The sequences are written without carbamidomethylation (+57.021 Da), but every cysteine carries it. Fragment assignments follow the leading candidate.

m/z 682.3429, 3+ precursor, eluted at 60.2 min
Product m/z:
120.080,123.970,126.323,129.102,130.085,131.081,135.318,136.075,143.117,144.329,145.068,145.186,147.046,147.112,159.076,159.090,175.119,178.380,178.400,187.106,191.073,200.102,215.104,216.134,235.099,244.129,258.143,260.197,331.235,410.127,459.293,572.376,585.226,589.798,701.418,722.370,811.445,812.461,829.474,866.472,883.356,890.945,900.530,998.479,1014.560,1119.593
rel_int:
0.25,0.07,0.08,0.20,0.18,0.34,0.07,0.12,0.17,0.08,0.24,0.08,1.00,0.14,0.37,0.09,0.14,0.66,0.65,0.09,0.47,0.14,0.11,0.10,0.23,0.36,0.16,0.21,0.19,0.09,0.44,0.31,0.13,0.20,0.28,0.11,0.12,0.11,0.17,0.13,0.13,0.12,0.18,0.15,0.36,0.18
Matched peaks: 147.11 y1 | 260.20 y2 | 331.24 y3 | 459.29 y5 | 572.38 y6 | 701.42 y7 | 829.47 y8 | 1014.56 y10 | 159.08 b2 | 258.14 b3 | 129.10 y1-H2O | 130.09 y1-NH3 | 812.46 y8-NH3 | 131.08 a2 | 200.10 int. GAA
Proposed sequence: SAVDTDGNGTINAQELGAALK (99%)
Monoisotopic mass: 2044.0073 Da
Explained intensity: 35%
Protein: Calmodulin-like protein 5 (CALML5, Q9NZT1)
Precursor neutral mass: 2044.007 Da
Order not shown by the fragments: S1-A2, D4-I11, N12-A13, G17-A18

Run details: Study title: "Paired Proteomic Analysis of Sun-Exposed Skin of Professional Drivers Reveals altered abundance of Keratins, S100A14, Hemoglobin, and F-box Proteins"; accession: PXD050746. The origin of the sample is Homo sapiens. The sample: material: facial skin (microdermabrasion sample). The digesting enzyme was trypsin. How were the spectra acquired? On Orbitrap Fusion Lumos, using HCD.